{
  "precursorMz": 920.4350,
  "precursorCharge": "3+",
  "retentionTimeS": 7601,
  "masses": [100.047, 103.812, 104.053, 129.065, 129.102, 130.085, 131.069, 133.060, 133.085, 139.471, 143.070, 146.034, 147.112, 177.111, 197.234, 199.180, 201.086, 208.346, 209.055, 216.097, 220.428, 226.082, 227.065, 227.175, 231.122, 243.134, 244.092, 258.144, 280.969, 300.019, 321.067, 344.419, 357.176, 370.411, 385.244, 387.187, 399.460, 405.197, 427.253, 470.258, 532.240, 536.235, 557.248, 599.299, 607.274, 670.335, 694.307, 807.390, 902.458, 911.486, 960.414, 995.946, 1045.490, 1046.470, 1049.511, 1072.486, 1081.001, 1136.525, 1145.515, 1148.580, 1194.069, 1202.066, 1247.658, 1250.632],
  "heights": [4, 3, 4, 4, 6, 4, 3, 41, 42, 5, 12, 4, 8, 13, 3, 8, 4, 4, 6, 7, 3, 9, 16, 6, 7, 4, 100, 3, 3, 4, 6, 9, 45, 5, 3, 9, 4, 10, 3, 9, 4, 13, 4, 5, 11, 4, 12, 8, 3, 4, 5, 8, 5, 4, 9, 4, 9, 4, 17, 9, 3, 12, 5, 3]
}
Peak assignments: 147.11 = y(1) | 405.20 = y(3) | 536.24 = y(4) | 607.27 = y(5) | 694.31 = y(6) | 807.39 = y(7) | 1049.51 = y(9) | 1148.58 = y(10) | 1247.66 = y(11) | 960.41 = y(17)^2+ | 995.95 = y(18)^2+ | 1045.49 = y(19)^2+ | 1081.00 = y(20)^2+ | 1145.52 = y(21)^2+ | 1202.07 = y(22)^2+ | 244.09 = b(2) | 357.18 = b(3) | 470.26 = b(4) | 599.30 = b(5) | 670.34 = b(6) | 911.49 = b(9) | 129.10 = y(1)-18 | 130.09 = y(1)-17 | 258.14 = y(2)-18 | 387.19 = y(3)-18 | 902.46 = y(8)-18 | 1072.49 = y(20)-17^2+ | 1136.53 = y(21)-18^2+ | 226.08 = b(2)-18 | 227.07 = b(2)-17 | 216.10 = a(2) | 199.18 = int II-28 | 201.09 = int EA | 227.18 = int II | 243.13 = int IE | 385.24 = int LISA | 427.25 = int IIEA | 104.05 = imm. M
First choice: DQIIEAVAAMSVMDVVELISAMEEK + a calcium ion in place of two protons (+37.947 Da) (site open) (probable, 90%)
Precursor neutral mass: 2758.283 Da

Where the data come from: Sample details: material: cell-free expression reaction (PURE system); time: 16 h at 37 °C; extract: tryptic digest. The protein sample was treated with trypsin for digestion. The experiment used Q Exactive as its mass spectrometer.